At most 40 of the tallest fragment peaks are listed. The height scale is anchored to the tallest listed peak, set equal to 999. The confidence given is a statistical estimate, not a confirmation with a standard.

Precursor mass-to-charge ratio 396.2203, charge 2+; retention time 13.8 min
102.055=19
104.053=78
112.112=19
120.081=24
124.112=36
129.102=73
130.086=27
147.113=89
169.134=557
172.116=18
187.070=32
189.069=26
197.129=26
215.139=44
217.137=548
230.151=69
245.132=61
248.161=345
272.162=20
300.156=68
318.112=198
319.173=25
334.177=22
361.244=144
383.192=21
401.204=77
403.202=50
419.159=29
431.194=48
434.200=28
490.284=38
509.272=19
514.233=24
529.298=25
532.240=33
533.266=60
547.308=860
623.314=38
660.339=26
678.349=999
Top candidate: IMGEITK [0.50]; alternatively LMGELTK [0.50]
Neutral mass: 790.426 Da
Peak labels for the leading candidate: 102.055 is E immonium, 104.053 is M immonium, 129.102 is y1-H2O, 130.086 is y1-NH3, 147.113 is y1, 187.070 is internal GE, 189.069 is internal MG, 197.129 is internal IT-H2O, 215.139 is internal IT, 217.137 is a2, 230.151 is y2-H2O, 245.132 is b2, 248.161 is y2, 300.156 is internal GEI, 318.112 is internal MGE, 361.244 is y3, 401.204 is internal GEIT, 403.202 is a4, 431.194 is b4, 490.284 is y4, 529.298 is y5-H2O, 547.308 is y5, 660.339 is y6-H2O, 678.349 is y6

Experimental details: Source organism: Akkermansia muciniphila ATCC BAA-835. Conditions of this sample: strain: MucT (ATCC BAA-835); material: cells; medium: basal medium; treatment: vehicle control; time: 21 h. Peptides were produced with trypsin as the protease. Instrument = Orbitrap Exploris 480; fragmentation = HCD.